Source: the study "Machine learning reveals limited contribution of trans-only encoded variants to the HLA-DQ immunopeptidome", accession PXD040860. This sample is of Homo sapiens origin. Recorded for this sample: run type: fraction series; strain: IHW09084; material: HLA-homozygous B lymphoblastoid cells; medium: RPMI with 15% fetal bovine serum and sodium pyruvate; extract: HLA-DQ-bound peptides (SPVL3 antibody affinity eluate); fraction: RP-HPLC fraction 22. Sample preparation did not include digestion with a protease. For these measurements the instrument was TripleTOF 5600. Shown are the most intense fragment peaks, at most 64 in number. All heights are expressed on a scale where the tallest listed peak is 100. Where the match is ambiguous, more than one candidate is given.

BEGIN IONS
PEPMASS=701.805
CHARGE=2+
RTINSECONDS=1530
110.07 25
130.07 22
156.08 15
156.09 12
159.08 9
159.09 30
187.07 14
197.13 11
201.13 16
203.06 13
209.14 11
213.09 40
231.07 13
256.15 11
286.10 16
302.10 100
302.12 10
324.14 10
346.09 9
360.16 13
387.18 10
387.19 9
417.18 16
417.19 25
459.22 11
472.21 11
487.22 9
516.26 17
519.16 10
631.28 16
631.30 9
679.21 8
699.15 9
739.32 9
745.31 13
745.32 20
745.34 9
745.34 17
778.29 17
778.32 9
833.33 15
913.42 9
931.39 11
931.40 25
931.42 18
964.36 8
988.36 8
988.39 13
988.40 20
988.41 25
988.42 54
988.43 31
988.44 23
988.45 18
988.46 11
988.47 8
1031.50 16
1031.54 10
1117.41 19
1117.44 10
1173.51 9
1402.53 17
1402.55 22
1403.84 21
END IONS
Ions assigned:
  213.09 y2
  360.16 y3
  417.19 y4
  516.26 y5
  631.28 y6
  745.32 y7
  931.40 y8
  988.43 y9
  187.07 b2
  302.10 b3
  472.21 b5
  1173.51 b11-17
  159.08 a2
  110.07 immonium H
  159.09 immonium W
Sequences that fit:
- ADDLGWNDVGFHG - very strong
Formula: C62H83N17O21 | Calculated monoisotopic mass: 1401.5949 Da | Cleavages seen: 10 of 12 | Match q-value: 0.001 | From protein: Arylsulfatase B (ARSB, P15848) | Taxon: Homo sapiens | Neutral mass: 1401.595 Da